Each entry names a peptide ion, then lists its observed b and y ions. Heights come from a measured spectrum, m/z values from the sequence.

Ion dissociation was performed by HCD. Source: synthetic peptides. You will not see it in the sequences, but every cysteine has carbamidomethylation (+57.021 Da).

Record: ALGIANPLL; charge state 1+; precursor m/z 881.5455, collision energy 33
185.1284 16 b2
242.1499 61 b3
245.1860 17 y2
342.2387 100 y3
355.2340 28 b4
426.2711 14 b5
456.2816 20 y4
540.3140 14 b6
637.3668 11 b7
697.4243 1 y7
750.4509 3 b8

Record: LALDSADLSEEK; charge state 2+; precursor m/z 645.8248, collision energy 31
147.1128 21 y1
185.1284 100 b2
276.1554 12 y2
298.2125 11 b3
405.1980 8 y3
413.2395 15 b4
492.2300 24 y4
571.3086 6 b6
605.3141 21 y5
686.3356 5 b7
720.3410 26 y6
791.3781 28 y7
878.4102 65 y8
993.4371 88 y9
1106.5211 73 y10
1177.5583 29 y11

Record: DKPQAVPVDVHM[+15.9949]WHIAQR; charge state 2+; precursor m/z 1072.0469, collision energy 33
175.1190 41 y1
244.1292 23 b2
303.1775 10 y2
374.2146 38 y3
487.2987 26 y4
540.2776 40 b5
624.3576 32 y5
639.3461 100 b6
752.8775 35 y12++
810.4370 38 y6
950.4860 54 y16++
950.4942 54 b9
957.4724 14 y7
1014.5334 16 y17++
1094.5312 14 y8
1193.5996 24 y9
1308.6266 8 y10
1504.7478 57 y12

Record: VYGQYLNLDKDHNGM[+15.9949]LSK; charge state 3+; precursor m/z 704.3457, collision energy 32
147.1128 13 y1
234.1448 9 y2
263.1390 40 b2
320.1605 9 b3
347.2289 8 y3
401.6974 6 y7++
448.2191 5 b4
523.2584 5 y9++
551.2858 12 y5
580.7719 3 y10++
611.2824 4 b5
637.3139 7 y11++
665.3287 13 y6
694.3354 24 y12++
750.8774 33 y13++
802.3876 17 y7
832.4091 52 y14++
896.4384 10 y15++
917.4146 21 y8
924.9491 100 y16++
1006.4807 34 y17++
1045.5095 10 y9
1160.5365 15 y10
1273.6205 4 y11
1387.6635 4 y12

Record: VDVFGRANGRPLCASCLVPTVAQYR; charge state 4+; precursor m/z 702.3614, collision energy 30
175.1190 3 y1
215.1026 3 b2
314.1711 2 b3
338.1823 1 y2
417.7271 37 y7++
466.2408 3 y3
467.2613 2 y8++
481.5822 2 b13+++
505.2613 2 b14+++
534.2719 3 b15+++
536.7859 1 b10++
537.2780 10 y4
636.3464 11 y5
674.3621 3 b6
721.8697 2 b13++
737.3940 10 y6
757.3882 6 b14++
757.3893 6 b21+++
800.9043 10 b15++
831.7582 1 y22+++
834.4468 100 y7
859.4421 1 b8
867.9370 2 y15++
880.9196 41 b16++
933.5153 3 y8
937.4616 52 b17++
974.4982 3 y17++
986.9958 30 b18++

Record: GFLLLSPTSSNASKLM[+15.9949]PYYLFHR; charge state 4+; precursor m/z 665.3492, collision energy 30
175.1190 10 y1
205.0972 42 b2
312.1779 5 y2
318.1812 94 b3
368.2005 1 y5++
431.2653 27 b4
459.2463 10 y3
498.2585 15 y7++
544.3494 6 b5
571.7762 4 y8++
610.6383 2 y15+++
628.3182 4 y9++
631.3813 3 b6
644.3209 5 y16+++
676.6718 100 y17+++
692.3657 3 y10++
705.6824 40 y18+++
735.3937 14 y5
735.8818 7 y11++
743.3771 3 y19+++
771.4003 10 y12++
781.0718 1 y20+++
828.4218 11 y13++
832.4398 1 b16++
871.9378 16 y14++
898.4570 4 y6
915.4538 31 y15++
965.9777 21 y16++
995.5098 32 y7
1014.5040 21 y17++
1058.0200 11 y18++
1114.5620 3 y19++
1142.5452 5 y8
1255.6293 2 y9

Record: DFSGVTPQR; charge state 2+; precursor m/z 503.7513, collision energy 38
175.1190 41 y1
251.1426 1 y4++
263.1026 20 b2
303.1775 3 y2
350.1347 3 b3
400.2303 45 y3
407.1561 3 b4
501.2780 56 y4
600.3464 18 y5
657.3679 49 y6
744.3999 100 y7

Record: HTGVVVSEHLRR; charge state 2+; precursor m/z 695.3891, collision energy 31
175.1190 100 y1
239.1139 57 b2
296.1353 6 b3
395.2037 30 b4
494.2722 20 b5
498.2909 6 y8++
576.3358 34 y10++
581.3630 37 y4
593.3406 9 b6
608.3333 19 b11++
626.8597 41 y11++
680.3726 10 b7
797.4377 13 y6
809.4152 17 b8
896.5061 12 y7
995.5745 30 y8
1151.6643 31 y10
1215.6593 59 b11
1252.7120 14 y11

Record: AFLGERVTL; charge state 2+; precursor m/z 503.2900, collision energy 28
132.1019 4 y1
219.1128 49 b2
233.1496 4 y2
332.1969 4 b3
337.6847 1 b6++
387.2189 1 b7++
389.2183 1 b4
394.2372 12 y7++
437.7427 1 b8++
467.7715 3 y8++
488.3191 4 y4
617.3617 8 y5
674.3832 100 y6
773.4304 5 b7
787.4672 92 y7
874.4781 4 b8
934.5356 2 y8

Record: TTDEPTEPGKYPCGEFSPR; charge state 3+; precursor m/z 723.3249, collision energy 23
203.1026 14 b2
318.1296 9 b3
359.2037 1 y3
447.1722 22 b4
475.2134 15 y8++
506.2722 2 y4
544.2249 2 b5
556.7451 4 y9++
610.2775 3 b11++
645.2726 1 b6
649.3033 2 y11++
692.3362 4 y6
697.8297 56 y12++
762.3510 4 y13++
774.3152 11 b7
812.8749 6 y14++
861.4012 100 y15++
925.9225 9 y16++
949.4196 12 y8
983.4360 36 y17++
1033.9598 3 y18++
1056.4844 2 b10
1112.4829 3 y9
1219.5477 4 b11
1394.6521 2 y12

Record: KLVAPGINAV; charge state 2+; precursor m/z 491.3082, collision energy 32
118.0863 41 y1
189.1234 47 y2
242.1863 7 b2
255.1759 1 b5++
283.6867 2 b6++
303.1663 9 y3
340.2287 2 b7++
341.2547 35 b3
397.2502 7 b8++
412.2918 71 b4
432.7687 15 b9++
509.3446 6 b5
566.3661 100 b6
570.3246 38 y6
641.3617 13 y7
679.4501 89 b7
793.4930 94 b8
864.5302 32 b9

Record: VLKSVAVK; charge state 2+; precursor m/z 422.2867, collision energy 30
147.1128 27 y1
213.1598 18 b2
246.1812 7 y2
316.2105 17 y6++
317.2183 10 y3
341.2547 1 b3
372.7525 30 y7++
416.2867 6 y4
428.2867 2 b4
503.3188 49 y5
527.3552 2 b5
598.3923 14 b6
631.4138 100 y6
697.4607 3 b7
744.4978 31 y7

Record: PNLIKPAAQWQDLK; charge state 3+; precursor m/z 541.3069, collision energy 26
147.1128 21 y1
212.1030 59 b2
260.1969 85 y2
325.1870 36 b3
332.2130 1 b6++
345.1845 2 y5++
367.7316 5 b7++
375.2238 7 y3
403.2502 8 b8++
409.2138 4 y6++
438.2711 20 b4
467.2794 5 b9++
503.2824 11 y4
528.7773 29 y9++
560.3191 6 b10++
566.3661 6 b5
592.8248 38 y10++
624.3484 4 b11++
649.3668 33 y11++
681.8619 65 b12++
689.3617 38 y5
705.9088 60 y12++
734.4559 4 b7
762.9303 100 y13++
805.4930 6 b8
817.4203 13 y6
888.4574 10 y7
933.5516 11 b9
959.4945 4 y8
1056.5472 58 y9
1119.6310 1 b10
1184.6422 7 y10

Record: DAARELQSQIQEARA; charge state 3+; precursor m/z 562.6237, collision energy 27
187.0713 11 b2
246.1561 4 y2
258.1085 3 b3
287.6508 7 y5++
317.1932 16 y3
328.6718 4 b6++
344.1928 10 y6++
392.7010 24 b7++
408.2221 2 y7++
414.2096 4 b4
436.2170 15 b8++
446.2358 33 y4
451.7382 4 y8++
500.2463 12 b9++
515.7675 1 y9++
543.2521 7 b5
556.7884 8 b10++
574.2944 100 y5
620.8177 1 b11++
656.3362 27 b6
685.3389 2 b12++
687.3784 57 y6
714.8813 2 y12++
750.3999 10 y13++
784.3948 33 b7
798.9081 1 b14++
815.4370 8 y7
871.4268 10 b8
902.4690 16 y8
999.4854 27 b9
1030.5276 1 y9
1112.5695 4 b10